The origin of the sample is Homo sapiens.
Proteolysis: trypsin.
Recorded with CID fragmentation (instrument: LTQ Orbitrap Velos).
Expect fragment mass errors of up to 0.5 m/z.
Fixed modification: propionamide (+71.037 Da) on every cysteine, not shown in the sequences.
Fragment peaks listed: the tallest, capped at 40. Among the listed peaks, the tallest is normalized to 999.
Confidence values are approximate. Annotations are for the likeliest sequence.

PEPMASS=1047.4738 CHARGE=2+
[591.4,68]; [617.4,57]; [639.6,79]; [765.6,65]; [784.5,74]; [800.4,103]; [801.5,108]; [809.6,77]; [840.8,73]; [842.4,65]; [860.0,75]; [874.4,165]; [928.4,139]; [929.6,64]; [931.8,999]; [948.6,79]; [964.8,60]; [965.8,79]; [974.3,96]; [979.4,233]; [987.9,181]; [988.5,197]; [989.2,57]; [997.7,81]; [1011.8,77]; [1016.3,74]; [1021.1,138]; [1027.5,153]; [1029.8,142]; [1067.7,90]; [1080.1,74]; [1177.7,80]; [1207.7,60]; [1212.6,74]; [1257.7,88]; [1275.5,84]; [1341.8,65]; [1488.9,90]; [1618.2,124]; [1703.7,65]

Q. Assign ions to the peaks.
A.
- y9, 1067.7
- y14, 1703.7
- b6, 800.4
- b7 +Q, 928.4
- b8 +V, 1027.5
- b10 +GK, 1212.6
- b11 +E, 1341.8
- b12 +F, 1488.9
- b13^2 +E, 809.6
- b15^2 +ED, 931.8

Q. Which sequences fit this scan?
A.
1. NYIM(+15.99)DFQVGKEFEEDLT	firm